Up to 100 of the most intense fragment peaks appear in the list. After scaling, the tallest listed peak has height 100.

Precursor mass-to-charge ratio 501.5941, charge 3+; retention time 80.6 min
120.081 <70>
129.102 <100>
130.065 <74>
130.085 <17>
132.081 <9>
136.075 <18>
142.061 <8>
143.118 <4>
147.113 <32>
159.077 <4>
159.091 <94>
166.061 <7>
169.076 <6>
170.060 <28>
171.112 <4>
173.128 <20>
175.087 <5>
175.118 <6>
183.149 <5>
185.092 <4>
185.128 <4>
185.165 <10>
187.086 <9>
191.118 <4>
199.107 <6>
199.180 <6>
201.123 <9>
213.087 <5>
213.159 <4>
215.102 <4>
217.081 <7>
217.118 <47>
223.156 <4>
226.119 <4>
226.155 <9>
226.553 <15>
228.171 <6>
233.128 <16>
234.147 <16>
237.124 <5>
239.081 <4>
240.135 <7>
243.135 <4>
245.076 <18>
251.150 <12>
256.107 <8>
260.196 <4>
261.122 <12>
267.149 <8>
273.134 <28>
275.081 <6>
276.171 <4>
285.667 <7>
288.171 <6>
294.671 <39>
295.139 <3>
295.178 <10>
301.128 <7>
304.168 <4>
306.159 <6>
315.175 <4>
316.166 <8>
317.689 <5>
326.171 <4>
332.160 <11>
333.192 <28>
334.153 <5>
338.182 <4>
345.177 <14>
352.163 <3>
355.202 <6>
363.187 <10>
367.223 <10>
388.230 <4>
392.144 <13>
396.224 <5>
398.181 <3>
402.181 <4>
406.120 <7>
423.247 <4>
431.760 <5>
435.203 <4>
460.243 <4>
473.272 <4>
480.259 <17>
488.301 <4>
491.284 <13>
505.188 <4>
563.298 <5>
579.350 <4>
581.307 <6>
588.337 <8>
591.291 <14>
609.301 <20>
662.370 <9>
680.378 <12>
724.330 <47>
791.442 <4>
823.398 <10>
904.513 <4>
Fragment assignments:
y1	147.113
y2	333.192
y3	480.259
y4	609.301
y5	724.330
y6	823.398
b2	228.171
b6	680.378
y1-H2O	129.102
y1-NH3	130.085
y2-NH3	316.166
y4-H2O	591.291
b6-H2O	662.370
internal FFG	352.163
internal DEF	392.144
imm F	120.081
imm W	159.091
ID: VKFFGTVDEFWK
Confidence: 0.99
Modifications: none | Elemental formula: C75H103N15O18 | Matched intensity: 40% | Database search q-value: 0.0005 | Species: Fervidobacterium pennivorans

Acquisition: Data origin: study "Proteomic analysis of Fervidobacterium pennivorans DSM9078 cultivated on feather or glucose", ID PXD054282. Derived from Fervidobacterium pennivorans DSM 9078. Peptides were produced with trypsin as the protease. Spectrometer: Orbitrap Exploris 480.